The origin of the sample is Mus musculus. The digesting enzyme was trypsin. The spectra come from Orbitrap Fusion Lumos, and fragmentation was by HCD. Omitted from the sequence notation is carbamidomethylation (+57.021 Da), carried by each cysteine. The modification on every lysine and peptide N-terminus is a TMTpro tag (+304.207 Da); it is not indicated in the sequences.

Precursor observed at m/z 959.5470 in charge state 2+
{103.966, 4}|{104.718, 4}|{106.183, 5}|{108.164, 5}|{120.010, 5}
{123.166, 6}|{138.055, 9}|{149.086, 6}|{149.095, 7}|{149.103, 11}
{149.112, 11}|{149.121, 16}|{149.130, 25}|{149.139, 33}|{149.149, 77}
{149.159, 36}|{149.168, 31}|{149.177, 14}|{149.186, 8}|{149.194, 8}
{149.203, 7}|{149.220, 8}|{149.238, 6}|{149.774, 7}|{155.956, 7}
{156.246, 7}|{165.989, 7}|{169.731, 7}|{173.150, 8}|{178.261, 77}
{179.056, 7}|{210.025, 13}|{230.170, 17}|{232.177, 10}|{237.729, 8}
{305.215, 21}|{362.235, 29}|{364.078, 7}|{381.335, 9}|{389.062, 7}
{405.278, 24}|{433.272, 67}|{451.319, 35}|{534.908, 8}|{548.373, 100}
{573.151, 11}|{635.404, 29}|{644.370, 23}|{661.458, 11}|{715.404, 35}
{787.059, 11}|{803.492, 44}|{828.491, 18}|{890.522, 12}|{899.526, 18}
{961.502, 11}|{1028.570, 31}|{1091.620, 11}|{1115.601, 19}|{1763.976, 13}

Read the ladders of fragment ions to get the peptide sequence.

Precursor m/z 959.5470, charge 2+, neutral mass 1917.079 Da.

y-ion ladder, read starting at the C-terminus, from H2O plus a proton (19.018):
y1 451.319: +432.301 = K(+304.21)
y2 548.373: +97.054 = P
y3 635.404: +87.031 = S
y5 803.492: +168.088 = perhaps A + P (order unknown)
y6 890.522: +87.030 = S
Remaining mass between the last y ion and MH+: 1027.56 = residues not identified by this step

Here is the b series, read from the N-terminus and starting from a proton (1.007):
b1 362.235: +361.228 = G with the terminal +304.21
b2 433.272: +71.037 = A
b4 644.370: +211.098 = perhaps N + P (order unknown)
b5 715.404: +71.034 = A
b6 828.491: +113.087 = L/I
b7 899.526: +71.035 = A
b8 1028.570: +129.044 = E
b9 1115.601: +87.031 = S

Sequence with mass gaps: GA{211.098}ALAES{168.088}SPK. L stands for leucine or isoleucine, which have the same mass.

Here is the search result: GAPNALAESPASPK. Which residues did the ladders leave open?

The gap of 211.098 is PN, calculated 211.096.
The gap of 168.088 is PA, calculated 168.090.
The peptide's calculated mass is 1917.082 Da.

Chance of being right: 99%
Labelled peaks: 451.32 -> y1, 548.37 -> y2, 635.40 -> y3, 803.49 -> y5, 890.52 -> y6, 362.24 -> b1, 433.27 -> b2, 644.37 -> b4, 715.40 -> b5, 828.49 -> b6, 899.53 -> b7, 1028.57 -> b8, 1115.60 -> b9, 405.28 -> a2, 305.22 -> intact tag